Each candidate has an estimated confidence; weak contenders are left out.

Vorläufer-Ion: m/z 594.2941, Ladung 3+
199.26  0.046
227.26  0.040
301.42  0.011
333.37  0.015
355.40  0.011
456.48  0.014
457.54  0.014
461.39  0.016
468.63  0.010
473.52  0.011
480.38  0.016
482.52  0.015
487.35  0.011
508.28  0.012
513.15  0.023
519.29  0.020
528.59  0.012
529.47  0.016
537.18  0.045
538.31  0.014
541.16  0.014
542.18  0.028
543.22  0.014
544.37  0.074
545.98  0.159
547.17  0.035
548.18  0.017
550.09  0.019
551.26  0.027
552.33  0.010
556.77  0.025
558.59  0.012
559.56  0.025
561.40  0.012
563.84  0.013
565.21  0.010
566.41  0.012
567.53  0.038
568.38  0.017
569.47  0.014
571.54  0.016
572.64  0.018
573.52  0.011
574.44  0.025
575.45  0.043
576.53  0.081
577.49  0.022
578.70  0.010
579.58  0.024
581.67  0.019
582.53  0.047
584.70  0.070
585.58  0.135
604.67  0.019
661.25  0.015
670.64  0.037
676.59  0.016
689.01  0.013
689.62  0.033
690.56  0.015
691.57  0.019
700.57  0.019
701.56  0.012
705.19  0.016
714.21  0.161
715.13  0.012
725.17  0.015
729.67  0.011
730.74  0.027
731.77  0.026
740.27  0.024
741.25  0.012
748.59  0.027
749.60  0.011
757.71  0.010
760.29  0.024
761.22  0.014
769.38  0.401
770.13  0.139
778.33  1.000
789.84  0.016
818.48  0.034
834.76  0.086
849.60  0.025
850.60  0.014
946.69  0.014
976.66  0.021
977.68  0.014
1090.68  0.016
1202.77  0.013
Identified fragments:
ion	m/z
y4	574.44
y6	818.48
y8	976.66
y11^2+	670.64
y12^2+	714.21
y13^2+	778.33
y14^2+	834.76
b2	227.26
b5	579.58
y9-H2O^2+	544.37
a2	199.26
y8 iso1	977.68
Likeliest peptide: LIQSHPESAEDLQE[Carbamidomethyl]K
Confidence: 70%
Other possibilities: something unlisted 30%
Observed mass: 1779.860 Da

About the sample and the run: organism=Homo sapiens. Protease: trypsin. For these spectra the fragmentation method was CID. Fragment tolerance: 0.5 m/z.